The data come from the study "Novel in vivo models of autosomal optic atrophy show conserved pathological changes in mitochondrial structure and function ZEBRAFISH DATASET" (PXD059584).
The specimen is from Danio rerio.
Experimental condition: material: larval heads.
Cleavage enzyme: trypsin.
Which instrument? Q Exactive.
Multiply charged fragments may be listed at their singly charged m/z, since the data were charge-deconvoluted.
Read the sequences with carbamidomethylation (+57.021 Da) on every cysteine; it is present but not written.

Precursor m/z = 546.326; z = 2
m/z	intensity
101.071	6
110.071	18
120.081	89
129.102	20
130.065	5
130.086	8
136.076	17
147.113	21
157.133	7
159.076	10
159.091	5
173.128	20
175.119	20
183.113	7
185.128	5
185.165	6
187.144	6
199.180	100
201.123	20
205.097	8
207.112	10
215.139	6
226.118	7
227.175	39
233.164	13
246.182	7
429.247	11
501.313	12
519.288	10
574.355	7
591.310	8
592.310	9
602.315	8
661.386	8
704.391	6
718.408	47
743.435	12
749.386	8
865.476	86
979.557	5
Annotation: 147.113 [y1], 246.182 [y2], 574.355 [y6], 661.386 [y7], 718.408 [y8], 865.476 [y9], 227.175 [b2], 129.102 [y1-H2O], 130.086 [y1-NH3], 199.180 [a2], 157.133 [AL-CO internal], 185.128 [AL internal], 205.097 [FG internal], 120.081 [imm(F)]
Proposed sequence: LLFGSSGALVK
P(correct): 99%
Close rivals: none in contention
Calculated mass: 1090.6386 Da
Matched intensity: 63%
Observed mass: 1090.637 Da
Order taken from the database: S6-L9